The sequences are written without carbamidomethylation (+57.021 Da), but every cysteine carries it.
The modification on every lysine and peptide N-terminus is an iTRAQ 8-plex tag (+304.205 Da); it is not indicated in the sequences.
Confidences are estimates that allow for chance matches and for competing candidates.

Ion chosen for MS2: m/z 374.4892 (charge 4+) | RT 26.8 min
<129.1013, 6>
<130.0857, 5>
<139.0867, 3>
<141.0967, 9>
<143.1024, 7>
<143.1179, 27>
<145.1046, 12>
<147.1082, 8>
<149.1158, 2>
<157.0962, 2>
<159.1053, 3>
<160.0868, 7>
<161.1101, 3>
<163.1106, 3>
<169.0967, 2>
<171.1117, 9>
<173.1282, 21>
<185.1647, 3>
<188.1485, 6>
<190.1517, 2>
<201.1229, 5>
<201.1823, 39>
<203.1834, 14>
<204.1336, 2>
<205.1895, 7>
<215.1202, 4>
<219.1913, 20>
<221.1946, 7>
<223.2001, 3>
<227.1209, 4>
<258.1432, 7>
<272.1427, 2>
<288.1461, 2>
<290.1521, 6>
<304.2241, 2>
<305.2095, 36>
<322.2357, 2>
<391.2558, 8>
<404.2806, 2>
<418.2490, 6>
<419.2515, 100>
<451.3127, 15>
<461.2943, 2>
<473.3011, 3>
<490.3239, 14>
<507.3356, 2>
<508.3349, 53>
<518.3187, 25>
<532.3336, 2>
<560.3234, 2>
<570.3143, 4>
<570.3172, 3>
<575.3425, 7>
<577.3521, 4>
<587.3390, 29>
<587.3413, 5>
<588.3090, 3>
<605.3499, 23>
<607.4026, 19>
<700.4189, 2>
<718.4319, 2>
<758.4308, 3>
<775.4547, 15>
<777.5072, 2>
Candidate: NVSIGIVGK (confidence 0.99)
Elemental formula: C53[13C]14H119N17[15N]2O18
Calculated monoisotopic mass: 1493.9391 Da
Error: -7.6 ppm
Bonds covered: 8 of 8
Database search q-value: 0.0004
Protein: Proteasome subunit alpha type-1 (Psma1, Q9R1P4)
Protein's organism: Mus musculus
Residues whose order the peaks leave open: none
Assignments:
<129.1013, 6> <internal VG-28>
<130.0857, 5> <?>
<139.0867, 3> <?>
<141.0967, 9> <?>
<143.1024, 7> <?>
<143.1179, 27> <internal IG-28>
<145.1046, 12> <?>
<147.1082, 8> <?>
<149.1158, 2> <?>
<157.0962, 2> <internal VG>
<159.1053, 3> <?>
<160.0868, 7> <?>
<161.1101, 3> <?>
<163.1106, 3> <?>
<169.0967, 2> <?>
<171.1117, 9> <internal IG>
<173.1282, 21> <internal SI-28>
<185.1647, 3> <?>
<188.1485, 6> <?>
<190.1517, 2> <?>
<201.1229, 5> <internal SI>
<201.1823, 39> <?>
<203.1834, 14> <?>
<204.1336, 2> <?>
<205.1895, 7> <?>
<215.1202, 4> <?>
<219.1913, 20> <?>
<221.1946, 7> <?>
<223.2001, 3> <?>
<227.1209, 4> <?>
<258.1432, 7> <internal SIG>
<272.1427, 2> <?>
<288.1461, 2> <?>
<290.1521, 6> <?>
<304.2241, 2> <?>
<305.2095, 36> <cleaved tag>
<322.2357, 2> <?>
<391.2558, 8> <a1>
<404.2806, 2> <?>
<418.2490, 6> <?>
<419.2515, 100> <b1>
<451.3127, 15> <y1>
<461.2943, 2> <?>
<473.3011, 3> <?>
<490.3239, 14> <a2>
<507.3356, 2> <?>
<508.3349, 53> <y2>
<518.3187, 25> <b2>
<532.3336, 2> <?>
<560.3234, 2> <?>
<570.3143, 4> <?>
<570.3172, 3> <?>
<575.3425, 7> <?>
<577.3521, 4> <a3>
<587.3390, 29> <?>
<587.3413, 5> <b3-18>
<588.3090, 3> <?>
<605.3499, 23> <b3>
<607.4026, 19> <y3>
<700.4189, 2> <b4-18>
<718.4319, 2> <b4>
<758.4308, 3> <b5-17>
<775.4547, 15> <b5>
<777.5072, 2> <y5>

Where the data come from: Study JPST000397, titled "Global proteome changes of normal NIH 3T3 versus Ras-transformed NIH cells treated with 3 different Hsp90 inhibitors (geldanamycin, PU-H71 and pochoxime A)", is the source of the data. The sample was prepared from Mus musculus. The sample: material: cultured fibroblast cells; time: 24 h treatment; medium: DMEM with 10% fetal bovine serum; mixed in run: normal NIH-3T3 and Ras-transformed NIH-3T3 cells treated with vehicle (DMSO), geldanamycin, PU-H71 or pochoxime A. The proteins had been digested by trypsin. The data come from TripleTOF 5600.